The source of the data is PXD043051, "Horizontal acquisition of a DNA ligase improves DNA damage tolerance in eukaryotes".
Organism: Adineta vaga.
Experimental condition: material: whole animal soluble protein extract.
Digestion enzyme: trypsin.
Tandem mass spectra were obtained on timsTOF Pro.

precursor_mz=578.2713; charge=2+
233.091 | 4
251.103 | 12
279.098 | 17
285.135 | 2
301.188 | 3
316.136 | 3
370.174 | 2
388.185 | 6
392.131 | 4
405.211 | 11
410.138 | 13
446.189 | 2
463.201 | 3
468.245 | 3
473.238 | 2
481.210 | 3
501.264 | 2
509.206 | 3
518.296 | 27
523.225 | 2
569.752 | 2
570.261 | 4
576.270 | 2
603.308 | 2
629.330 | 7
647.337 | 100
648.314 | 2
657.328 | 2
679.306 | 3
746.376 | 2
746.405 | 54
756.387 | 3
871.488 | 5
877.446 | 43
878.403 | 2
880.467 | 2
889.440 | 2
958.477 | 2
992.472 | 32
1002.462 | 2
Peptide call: YDMVELTER
Chance of being right: 99%
Error: +0.2 ppm; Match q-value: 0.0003; Observed mass: 1154.528 Da; Order not shown by the fragments: T7-R9
Peak identities: 405.211 is y3, 518.296 is y4, 647.337 is y5, 746.405 is y6, 877.446 is y7, 992.472 is y8, 279.098 is b2, 410.138 is b3, 509.206 is b4, 388.185 is y3-NH3, 501.264 is y4-NH3, 629.330 is y5-H2O, 392.131 is b3-H2O, 251.103 is a2, 481.210 is a4